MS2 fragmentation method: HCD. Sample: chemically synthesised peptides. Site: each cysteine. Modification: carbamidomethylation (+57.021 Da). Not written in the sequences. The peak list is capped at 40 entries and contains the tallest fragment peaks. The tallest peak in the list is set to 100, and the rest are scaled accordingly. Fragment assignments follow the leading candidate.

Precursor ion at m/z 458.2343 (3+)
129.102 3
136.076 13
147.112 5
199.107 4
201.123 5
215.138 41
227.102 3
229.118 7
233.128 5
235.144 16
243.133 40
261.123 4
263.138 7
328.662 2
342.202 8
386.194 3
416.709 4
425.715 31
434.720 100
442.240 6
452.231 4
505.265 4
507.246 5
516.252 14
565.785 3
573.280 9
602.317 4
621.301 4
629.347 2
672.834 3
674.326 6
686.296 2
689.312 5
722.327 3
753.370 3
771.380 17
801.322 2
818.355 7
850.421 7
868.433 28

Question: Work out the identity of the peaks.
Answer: y1+ +K (147.112), y4+ +GTH (442.240), y5+ +M (573.280), y6+ +T (674.326), y7+ +P (771.380), y7++ (386.194), y8+ +P (868.433), y8++ (434.720), y9++ +Y (516.252), y10++ +V (565.785), b2+ +LE (243.133), b3+ +V (342.202), b4+ +Y (505.265), b5+ +P (602.317), y1-H2O+ (129.102), y6-H2O++ (328.662), y7-H2O+ (753.370), y8-H2O+ (850.421), y8-H2O++ (425.715), y9-H2O++ (507.246), y11-H2O++ (621.301), a2+ (215.138), precursor-H2O+++ (452.231), internal-PT (199.107), internal-EV-CO (201.123), internal-EV (229.118), internal-YP-CO (233.128), internal-VY-CO (235.144), internal-YP (261.123), internal-VY (263.138), imm(Y) (136.076)

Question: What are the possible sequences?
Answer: LEVYPPTMGTHK
Confidence: confident